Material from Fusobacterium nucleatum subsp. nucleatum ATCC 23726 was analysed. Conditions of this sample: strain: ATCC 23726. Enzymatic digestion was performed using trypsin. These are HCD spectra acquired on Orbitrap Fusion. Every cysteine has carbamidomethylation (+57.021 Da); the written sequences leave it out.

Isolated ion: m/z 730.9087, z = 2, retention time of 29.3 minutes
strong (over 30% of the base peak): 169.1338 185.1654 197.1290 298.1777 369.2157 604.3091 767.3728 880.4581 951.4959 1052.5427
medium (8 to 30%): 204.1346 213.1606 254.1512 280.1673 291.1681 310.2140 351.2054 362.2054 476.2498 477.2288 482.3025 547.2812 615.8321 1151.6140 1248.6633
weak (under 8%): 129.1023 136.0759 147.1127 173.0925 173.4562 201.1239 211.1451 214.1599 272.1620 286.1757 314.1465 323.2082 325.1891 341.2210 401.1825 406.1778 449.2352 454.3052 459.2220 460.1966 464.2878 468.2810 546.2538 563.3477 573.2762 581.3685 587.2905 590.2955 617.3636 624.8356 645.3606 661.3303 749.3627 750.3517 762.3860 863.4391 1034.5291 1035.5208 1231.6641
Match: VLPVTAIYGANASGK [99%]
Mods: none
Calculated mass: 1459.8035 Da
Precursor mass error: -0.4 ppm
Bonds covered: 13 of 14
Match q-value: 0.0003
Protein's organism: Fusobacterium nucleatum
Fragment annotation:
m/z 147.1127: y1+ +K
m/z 204.1346: y2+ +G
m/z 291.1681: y3+ +S
m/z 362.2054: y4+ +A
m/z 476.2498: y5+ +N
m/z 547.2812: y6+ +A
m/z 604.3091: y7+ +G
m/z 767.3728: y8+ +Y
m/z 880.4581: y9+ +I
m/z 951.4959: y10+ +A
m/z 1052.5427: y11+ +T
m/z 1151.6140: y12+ +V
m/z 1248.6633: y13+ +P
m/z 624.8356: y13++
m/z 213.1606: b2+ +VL
m/z 310.2140: b3+ +P
m/z 581.3685: b6+ +VTA
m/z 129.1023: y1-H2O+
m/z 459.2220: y5-NH3+
m/z 749.3627: y8-H2O+
m/z 750.3517: y8-NH3+
m/z 1034.5291: y11-H2O+
m/z 1035.5208: y11-NH3+
m/z 615.8321: y13-H2O++
m/z 185.1654: a2+
m/z 169.1338: int. PV-CO
m/z 173.0925: int. TA
m/z 197.1290: int. PV
m/z 201.1239: int. VT
m/z 211.1451: int. LP
m/z 254.1512: int. VTA-H2O
m/z 272.1620: int. VTA
m/z 280.1673: int. PVT-H2O
m/z 286.1757: int. TAI
m/z 298.1777: int. PVT
m/z 314.1465: int. GANA
m/z 369.2157: int. PVTA
m/z 482.3025: int. PVTAI
m/z 645.3606: int. PVTAIY
m/z 136.0759: Y immonium